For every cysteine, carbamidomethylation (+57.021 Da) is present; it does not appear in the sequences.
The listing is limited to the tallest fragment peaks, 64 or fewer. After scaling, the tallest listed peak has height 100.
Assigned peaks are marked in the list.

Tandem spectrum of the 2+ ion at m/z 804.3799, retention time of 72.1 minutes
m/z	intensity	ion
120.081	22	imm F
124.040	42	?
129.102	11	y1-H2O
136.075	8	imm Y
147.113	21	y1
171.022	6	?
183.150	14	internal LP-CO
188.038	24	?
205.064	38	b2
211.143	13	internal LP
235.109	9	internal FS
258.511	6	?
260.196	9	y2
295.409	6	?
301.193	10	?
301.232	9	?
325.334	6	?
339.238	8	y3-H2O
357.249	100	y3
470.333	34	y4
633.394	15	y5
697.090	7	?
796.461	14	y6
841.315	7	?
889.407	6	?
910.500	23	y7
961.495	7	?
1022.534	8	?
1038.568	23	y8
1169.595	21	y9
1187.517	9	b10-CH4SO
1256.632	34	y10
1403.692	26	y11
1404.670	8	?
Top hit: GM[+15.9949]FSMQNYYLPLK
Probability: 99%
Monoisotopic mass: 1606.7524 Da
Matched intensity: 75%
Bond coverage: 11 of 12

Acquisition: The biological material was derived from Segatella baroniae B14. Recorded for this sample: strain: B14; material: cells; medium: M2-B. Proteins were cut into peptides with trypsin. Instrument: Q Exactive HF (fragmentation by HCD).